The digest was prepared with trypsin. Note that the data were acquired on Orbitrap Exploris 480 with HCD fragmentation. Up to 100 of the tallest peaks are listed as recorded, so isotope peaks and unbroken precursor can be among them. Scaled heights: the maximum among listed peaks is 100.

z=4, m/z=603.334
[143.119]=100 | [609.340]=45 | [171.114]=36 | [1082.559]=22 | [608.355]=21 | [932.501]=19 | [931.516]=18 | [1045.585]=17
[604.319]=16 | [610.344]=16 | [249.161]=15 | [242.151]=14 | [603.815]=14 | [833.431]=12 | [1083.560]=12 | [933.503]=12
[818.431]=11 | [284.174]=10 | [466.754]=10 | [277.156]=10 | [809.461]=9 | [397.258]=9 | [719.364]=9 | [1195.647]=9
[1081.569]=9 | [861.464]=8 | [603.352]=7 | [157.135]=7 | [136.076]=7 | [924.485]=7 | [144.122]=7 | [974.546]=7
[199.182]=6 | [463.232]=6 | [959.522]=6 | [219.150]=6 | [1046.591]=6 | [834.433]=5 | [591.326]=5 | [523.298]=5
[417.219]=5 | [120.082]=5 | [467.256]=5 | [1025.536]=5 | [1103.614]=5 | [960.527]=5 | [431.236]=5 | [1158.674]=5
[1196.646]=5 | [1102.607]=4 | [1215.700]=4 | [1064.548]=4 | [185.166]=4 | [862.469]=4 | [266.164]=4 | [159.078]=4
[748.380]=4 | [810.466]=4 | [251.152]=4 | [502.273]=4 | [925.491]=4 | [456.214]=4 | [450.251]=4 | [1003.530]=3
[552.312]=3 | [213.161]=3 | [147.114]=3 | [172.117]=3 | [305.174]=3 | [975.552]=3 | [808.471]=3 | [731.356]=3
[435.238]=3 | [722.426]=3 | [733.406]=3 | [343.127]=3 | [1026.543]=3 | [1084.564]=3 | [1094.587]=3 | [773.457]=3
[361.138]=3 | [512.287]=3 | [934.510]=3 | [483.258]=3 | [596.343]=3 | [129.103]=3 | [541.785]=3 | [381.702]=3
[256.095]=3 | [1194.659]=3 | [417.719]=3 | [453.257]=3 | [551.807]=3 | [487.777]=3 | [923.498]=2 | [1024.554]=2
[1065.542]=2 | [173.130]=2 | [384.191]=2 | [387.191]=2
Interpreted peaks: 147.114 is y1; 284.174 is y2; 397.258 is y3; 512.287 is y4; 609.340 is y5; 305.174 is y5(2+); 722.426 is y6; 809.461 is y7; 924.485 is y8; 1025.536 is y9; 1082.559 is y10; 541.785 is y10(2+); 1195.647 is y11; 171.114 is b2; 242.151 is b3; 1003.530 is b10; 502.273 is b10(2+); 1102.607 is b11; 551.807 is b11(2+); 1215.700 is b12; 608.355 is b12(2+); 129.103 is y1-18; 266.164 is y2-18; 1064.548 is y10-18; 143.119 is a2; 159.078 is GT internal; 185.166 is VL-28 internal; 213.161 is VL internal; 251.152 is LH internal; 361.138 is GTDS internal; 384.191 is PGTQ internal; 387.191 is IGTD internal; 450.251 is AIQH internal; 463.232 is PN[Deamidated]LH internal; 483.258 is PGTQV internal; 596.343 is PGTQVL internal; 144.122 is a2 iso1; 172.117 is b2 iso1; 552.312 is b11(2+) iso1; 610.344 is y5 iso1; 810.466 is y7 iso1; 925.491 is y8 iso1; 1026.543 is y9 iso1; 1065.542 is y10-18 iso1; 1083.560 is y10 iso1; 1084.564 is y10 iso2; 1103.614 is b11 iso1; 1196.646 is y11 iso1
ID: GLAIQHPGTQVLIGTDSIPN[Deamidated]LHK
Probability: 99%
Modified residues: deamidation on N20
Formula: C107H176N30O33
Monoisotopic mass: 2409.3016 Da
Share of listed intensity explained: 56%
Backbone bonds with an ion: 15 of 22
Precursor neutral mass: 2409.307 Da